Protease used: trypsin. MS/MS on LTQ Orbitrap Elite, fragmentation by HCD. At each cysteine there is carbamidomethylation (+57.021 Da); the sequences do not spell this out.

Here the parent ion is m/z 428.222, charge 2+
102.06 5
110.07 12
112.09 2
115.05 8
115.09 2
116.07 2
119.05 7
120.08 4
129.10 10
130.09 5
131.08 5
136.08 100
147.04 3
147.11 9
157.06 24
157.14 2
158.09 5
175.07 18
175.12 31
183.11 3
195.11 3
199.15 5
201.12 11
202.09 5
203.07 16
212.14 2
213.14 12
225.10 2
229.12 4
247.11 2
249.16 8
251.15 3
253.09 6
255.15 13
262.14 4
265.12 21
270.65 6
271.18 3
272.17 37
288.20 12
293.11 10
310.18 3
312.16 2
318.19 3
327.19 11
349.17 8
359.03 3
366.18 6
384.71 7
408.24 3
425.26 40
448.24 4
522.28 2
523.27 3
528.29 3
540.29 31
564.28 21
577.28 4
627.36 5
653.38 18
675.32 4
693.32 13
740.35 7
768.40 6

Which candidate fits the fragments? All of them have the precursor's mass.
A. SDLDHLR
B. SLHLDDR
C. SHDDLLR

Answer A: SDLDHLR. The counts of b and y ions that match are 10 for A, 4 for B and 5 for C.

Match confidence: high
Matched peaks:
* 425.26 = y3
* 175.12 = y1
* 540.29 = y4
* 653.38 = y5
* 175.07 = a2
* 203.07 = b2
* 110.07 = H immonium
* 288.20 = y2
* 327.19 = y5^2
* 384.71 = y6^2
* 768.40 = y6
* 270.65 = y4^2
* 366.18 = int(LDH)
* 158.09 = y1-NH3
* 408.24 = y3-NH3
* 523.27 = y4-NH3
* 271.18 = y2-NH3
* 318.19 = y5-H2O^2
* 112.09 = R-NH3 immonium
* 522.28 = y4-H2O
Likely also present: IYEVSDK (2+, m/z 427.22): y1 147.11, y2 262.14, y3 349.17, y4 448.24, y5 577.28, y6 740.35